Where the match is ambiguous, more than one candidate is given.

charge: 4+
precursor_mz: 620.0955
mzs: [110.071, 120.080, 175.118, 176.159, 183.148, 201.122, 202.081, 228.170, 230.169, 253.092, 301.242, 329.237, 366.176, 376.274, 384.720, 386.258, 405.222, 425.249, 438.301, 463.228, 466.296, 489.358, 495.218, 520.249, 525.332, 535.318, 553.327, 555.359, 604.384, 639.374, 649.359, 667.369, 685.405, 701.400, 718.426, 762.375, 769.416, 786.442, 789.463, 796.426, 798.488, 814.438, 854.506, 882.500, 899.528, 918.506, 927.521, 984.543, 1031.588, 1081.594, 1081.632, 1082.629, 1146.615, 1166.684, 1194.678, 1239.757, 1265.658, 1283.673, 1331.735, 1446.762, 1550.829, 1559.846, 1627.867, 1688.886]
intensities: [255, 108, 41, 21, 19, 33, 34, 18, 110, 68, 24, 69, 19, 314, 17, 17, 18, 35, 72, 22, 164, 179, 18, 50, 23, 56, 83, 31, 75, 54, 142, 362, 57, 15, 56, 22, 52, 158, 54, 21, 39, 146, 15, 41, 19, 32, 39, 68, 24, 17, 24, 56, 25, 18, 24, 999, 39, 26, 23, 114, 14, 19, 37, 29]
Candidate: [+229.1629]-VHSNFLGPLHDLEANDLK[+229.1629]
Reliability: 99%
Other possibilities: none
Modifications: a TMT 6/10/11-plex tag on the N-terminus and a TMT 6/10/11-plex tag on K18; Chemical formula: C106[13C]8H179N27[15N]2O32; Calculated mass: 2476.3480 Da; Bonds covered: 17 of 17; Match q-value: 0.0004; From protein: Uncharacterized protein (NEMVEDRAFT_v1g160716, A7RMW0); Location: 133-150; Organism: Nematostella vectensis; Neutral mass: 2476.353 Da; Residues the ladder does not order: none
Fragment ions:
ion	m/z
b4	667.369
y1	376.274
immonium H	110.071
y2	489.358
b2	466.296
a5	786.442
b5	814.438
b4-18	649.359
b11	1446.762
whole tag	230.169
immonium F	120.080
b3	553.327
y3	604.384
a2	438.301
b1	329.237
internal HD	253.092
b7	984.543
b3-18	535.318
y4	718.426
y5	789.463
a4	639.374
b6	927.521
y9-18	1265.658
internal SN	202.081
y6	918.506
b13	1688.886
y9	1283.673
y8	1146.615
a1	301.242
y7	1031.588
b9	1194.678
b10	1331.735
a3	525.332
internal PLHD	463.228
b5-18	796.426
internal LHD	366.176
b12	1559.846
a6	899.528
internal GPLH	405.222
internal HDLE	495.218
a9	1166.684
b8	1081.594
y4-17	701.400
y12	1550.829

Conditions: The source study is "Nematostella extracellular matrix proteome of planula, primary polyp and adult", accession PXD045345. In terms of species, the sample is from Nematostella vectensis. Sample details: material: decellularized mesoglea (extracellular matrix). Protease used: trypsin. Mass spectrometer used: Q Exactive.